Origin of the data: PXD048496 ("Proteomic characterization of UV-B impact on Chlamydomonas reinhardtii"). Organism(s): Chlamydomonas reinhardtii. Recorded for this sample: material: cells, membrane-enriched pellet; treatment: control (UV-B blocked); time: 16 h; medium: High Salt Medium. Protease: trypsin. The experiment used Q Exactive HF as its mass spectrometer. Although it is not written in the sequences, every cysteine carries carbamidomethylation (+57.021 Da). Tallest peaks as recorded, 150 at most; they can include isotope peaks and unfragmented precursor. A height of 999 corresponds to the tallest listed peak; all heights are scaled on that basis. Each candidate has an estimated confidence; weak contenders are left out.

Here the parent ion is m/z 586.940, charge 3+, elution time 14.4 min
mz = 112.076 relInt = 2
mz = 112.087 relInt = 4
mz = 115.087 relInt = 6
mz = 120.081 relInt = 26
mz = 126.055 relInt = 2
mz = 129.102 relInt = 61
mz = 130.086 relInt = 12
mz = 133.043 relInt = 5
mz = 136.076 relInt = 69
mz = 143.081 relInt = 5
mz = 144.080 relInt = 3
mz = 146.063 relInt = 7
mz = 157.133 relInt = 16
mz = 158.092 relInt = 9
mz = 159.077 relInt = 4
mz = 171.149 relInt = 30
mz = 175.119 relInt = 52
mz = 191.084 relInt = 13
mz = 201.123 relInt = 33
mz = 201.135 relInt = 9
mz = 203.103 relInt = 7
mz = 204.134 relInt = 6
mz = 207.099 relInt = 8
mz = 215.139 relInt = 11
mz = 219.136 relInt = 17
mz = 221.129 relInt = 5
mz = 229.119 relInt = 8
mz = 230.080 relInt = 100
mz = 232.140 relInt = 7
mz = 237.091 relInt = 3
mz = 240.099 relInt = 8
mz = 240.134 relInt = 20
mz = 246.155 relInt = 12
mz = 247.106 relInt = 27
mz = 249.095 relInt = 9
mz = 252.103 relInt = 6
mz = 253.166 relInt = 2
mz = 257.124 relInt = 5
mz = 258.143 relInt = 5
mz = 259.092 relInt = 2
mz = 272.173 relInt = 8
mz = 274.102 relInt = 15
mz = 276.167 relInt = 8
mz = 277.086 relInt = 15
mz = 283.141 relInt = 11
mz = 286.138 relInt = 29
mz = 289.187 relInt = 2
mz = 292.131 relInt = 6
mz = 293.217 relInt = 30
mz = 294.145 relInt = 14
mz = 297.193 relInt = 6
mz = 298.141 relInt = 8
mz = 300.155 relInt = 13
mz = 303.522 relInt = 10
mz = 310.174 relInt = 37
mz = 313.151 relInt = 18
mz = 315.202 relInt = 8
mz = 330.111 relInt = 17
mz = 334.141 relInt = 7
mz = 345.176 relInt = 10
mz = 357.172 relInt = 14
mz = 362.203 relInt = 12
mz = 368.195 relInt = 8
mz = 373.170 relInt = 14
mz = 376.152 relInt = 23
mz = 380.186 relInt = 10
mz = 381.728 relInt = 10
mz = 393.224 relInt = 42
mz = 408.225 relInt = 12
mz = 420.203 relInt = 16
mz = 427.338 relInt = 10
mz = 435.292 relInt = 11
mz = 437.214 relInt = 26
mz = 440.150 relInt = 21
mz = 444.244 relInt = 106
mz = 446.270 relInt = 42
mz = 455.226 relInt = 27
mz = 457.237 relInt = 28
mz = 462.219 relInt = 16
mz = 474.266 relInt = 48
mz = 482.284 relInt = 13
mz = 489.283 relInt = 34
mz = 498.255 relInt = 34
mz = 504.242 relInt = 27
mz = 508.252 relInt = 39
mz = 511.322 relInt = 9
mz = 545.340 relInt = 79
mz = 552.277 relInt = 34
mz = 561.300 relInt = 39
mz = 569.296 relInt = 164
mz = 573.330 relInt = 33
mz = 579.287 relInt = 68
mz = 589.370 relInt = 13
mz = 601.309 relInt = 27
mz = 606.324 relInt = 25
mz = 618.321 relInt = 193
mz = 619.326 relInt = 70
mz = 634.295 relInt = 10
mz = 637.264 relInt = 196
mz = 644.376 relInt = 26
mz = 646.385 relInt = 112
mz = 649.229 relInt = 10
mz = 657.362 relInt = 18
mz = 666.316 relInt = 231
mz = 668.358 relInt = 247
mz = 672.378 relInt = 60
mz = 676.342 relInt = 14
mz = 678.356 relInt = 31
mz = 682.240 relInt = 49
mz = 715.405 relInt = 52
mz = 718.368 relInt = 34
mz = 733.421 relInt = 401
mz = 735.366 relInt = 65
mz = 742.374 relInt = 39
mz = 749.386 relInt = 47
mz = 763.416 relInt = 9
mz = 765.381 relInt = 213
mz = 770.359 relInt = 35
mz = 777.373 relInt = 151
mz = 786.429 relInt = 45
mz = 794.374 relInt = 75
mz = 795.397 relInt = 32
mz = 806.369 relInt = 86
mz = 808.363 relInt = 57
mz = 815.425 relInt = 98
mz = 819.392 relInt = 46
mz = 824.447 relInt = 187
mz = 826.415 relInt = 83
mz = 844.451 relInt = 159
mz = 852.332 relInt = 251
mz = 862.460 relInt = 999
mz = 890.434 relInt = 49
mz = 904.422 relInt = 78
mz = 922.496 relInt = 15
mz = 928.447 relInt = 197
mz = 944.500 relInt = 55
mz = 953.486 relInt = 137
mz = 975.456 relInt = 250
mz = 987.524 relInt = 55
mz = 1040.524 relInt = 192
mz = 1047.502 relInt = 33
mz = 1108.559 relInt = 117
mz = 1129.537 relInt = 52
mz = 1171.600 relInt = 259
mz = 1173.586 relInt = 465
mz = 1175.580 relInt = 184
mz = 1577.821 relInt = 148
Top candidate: AVHEQGDDIQSADFAR
Assignment confidence: highly likely
PTMs: none
Monoisotopic mass: 1757.7969 Da
Matched intensity: 10%
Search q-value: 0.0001
Protein: Glycolipid transfer protein domain-containing protein (CHLRE_03g144204v5, A0A2K3DV34)
Location: 18-33
Species: Chlamydomonas reinhardtii
Precursor neutral mass: 1757.798 Da
Fragment assignments: b8 = 852.332, y6 = 666.316, y7 = 794.374, y5 = 579.287, y1 = 175.119, y8-NH3 = 890.434, y3 = 393.224, y4 = 508.252, b4 = 437.214, F immonium = 120.081, y2 = 246.155, b5++ = 283.141, y1-NH3 = 158.092, R-NH3 immonium = 112.087